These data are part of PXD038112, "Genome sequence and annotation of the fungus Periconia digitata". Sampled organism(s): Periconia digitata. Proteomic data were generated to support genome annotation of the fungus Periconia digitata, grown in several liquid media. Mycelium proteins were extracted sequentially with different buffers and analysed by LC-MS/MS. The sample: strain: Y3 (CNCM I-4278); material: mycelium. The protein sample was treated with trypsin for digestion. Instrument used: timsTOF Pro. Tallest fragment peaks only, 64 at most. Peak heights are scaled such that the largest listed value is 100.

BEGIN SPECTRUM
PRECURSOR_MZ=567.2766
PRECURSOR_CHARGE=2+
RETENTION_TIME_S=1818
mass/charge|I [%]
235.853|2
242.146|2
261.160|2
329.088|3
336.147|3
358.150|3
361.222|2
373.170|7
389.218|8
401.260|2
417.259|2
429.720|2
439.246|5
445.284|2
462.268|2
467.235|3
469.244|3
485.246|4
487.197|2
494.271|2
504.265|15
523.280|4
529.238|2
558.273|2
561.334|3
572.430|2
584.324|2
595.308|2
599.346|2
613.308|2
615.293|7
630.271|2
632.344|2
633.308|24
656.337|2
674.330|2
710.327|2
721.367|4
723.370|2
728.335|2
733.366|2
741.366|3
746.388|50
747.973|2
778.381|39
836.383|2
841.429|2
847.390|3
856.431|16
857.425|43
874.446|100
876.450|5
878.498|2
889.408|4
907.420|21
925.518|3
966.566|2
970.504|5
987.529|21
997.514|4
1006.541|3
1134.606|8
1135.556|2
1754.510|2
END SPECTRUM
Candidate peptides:
* (ac)-ALEGC(cam)VSSLR, probability 99%
Precursor error: -14.1 ppm
Share of listed intensity explained: 15%
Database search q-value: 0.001
Protein's organism: Periconia digitata
Observed mass: 1132.539 Da
Stretches of unproven order: A1-L2, S7-R10
Interpreted peaks: 462.268 = y4 | 558.273 = precursor-H2O++ | 561.334 = y5 | 721.367 = y6 | 778.381 = y7 | 889.408 = y8-H2O | 907.420 = y8